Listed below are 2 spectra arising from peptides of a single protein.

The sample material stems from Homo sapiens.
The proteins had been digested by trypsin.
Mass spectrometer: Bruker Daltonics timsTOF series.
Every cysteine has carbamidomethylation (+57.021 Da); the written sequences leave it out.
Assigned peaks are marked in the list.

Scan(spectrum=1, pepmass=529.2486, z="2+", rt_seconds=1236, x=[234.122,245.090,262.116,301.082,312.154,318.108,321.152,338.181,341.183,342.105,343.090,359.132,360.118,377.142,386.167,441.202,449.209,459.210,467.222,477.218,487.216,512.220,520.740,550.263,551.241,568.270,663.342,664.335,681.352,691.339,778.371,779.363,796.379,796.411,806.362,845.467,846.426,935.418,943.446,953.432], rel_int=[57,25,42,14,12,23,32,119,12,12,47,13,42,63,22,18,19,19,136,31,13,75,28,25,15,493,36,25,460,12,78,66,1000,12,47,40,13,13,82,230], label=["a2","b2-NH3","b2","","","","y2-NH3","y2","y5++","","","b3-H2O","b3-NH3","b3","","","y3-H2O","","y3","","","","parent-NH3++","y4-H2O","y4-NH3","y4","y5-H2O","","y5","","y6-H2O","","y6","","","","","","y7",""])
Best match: NFDLTEYR
Conf.: 99%

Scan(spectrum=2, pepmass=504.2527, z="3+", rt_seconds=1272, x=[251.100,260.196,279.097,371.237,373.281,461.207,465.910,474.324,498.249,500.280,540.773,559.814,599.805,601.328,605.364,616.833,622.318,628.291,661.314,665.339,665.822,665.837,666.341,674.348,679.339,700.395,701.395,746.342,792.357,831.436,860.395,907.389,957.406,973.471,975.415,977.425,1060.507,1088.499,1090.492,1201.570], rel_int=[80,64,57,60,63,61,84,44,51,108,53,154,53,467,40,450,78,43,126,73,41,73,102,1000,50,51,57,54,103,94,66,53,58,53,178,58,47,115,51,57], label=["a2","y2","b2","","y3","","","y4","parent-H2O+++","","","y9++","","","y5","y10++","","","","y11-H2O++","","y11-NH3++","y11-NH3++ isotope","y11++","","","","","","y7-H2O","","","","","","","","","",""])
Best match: YDNLRDEMTIIK
Conf.: 99%

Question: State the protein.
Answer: Unconventional myosin-Vb (MYO5B, Q9ULV0).